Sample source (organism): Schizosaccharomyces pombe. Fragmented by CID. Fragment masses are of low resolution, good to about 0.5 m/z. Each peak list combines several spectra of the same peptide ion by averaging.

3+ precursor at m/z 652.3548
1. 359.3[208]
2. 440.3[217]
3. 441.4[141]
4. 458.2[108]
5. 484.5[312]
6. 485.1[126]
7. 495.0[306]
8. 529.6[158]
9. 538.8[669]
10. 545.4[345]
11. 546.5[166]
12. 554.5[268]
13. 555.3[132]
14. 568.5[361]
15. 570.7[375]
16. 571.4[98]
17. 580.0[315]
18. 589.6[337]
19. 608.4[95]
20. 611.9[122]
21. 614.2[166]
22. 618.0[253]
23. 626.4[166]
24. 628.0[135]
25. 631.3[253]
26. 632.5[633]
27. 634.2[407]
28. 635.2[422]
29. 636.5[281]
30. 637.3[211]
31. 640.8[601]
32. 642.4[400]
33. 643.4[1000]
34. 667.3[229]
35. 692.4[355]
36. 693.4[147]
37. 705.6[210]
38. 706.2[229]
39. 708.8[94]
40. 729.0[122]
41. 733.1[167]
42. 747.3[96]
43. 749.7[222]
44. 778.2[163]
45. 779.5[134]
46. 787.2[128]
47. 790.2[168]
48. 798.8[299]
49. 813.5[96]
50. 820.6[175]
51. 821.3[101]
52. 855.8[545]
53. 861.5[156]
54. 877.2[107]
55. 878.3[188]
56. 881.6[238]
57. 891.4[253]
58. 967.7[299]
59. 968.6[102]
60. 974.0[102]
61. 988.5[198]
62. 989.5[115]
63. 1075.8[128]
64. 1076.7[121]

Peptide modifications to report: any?
Negative.

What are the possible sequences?
AAAHAVQEPIFQFSVLAR
Estimated confidence: very high, 99%
Other candidates: nothing close

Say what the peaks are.
359.3 -> y3, 440.3 -> y4-H2O, 458.2 -> y4, 484.5 -> y8++, 495.0 -> b10++, 545.4 -> y5, 546.5 -> y5 M+1, 568.5 -> b11++, 589.6 -> y10++, 631.3 -> b7-H2O, 632.5 -> b12++, 692.4 -> y6, 693.4 -> y6 M+1, 706.2 -> b13++, 749.7 -> b14++, 820.6 -> y7, 855.8 -> b16++, 891.4 -> b17++, 967.7 -> y8, 968.6 -> y8 M+1, 988.5 -> b10, 989.5 -> b10 M+1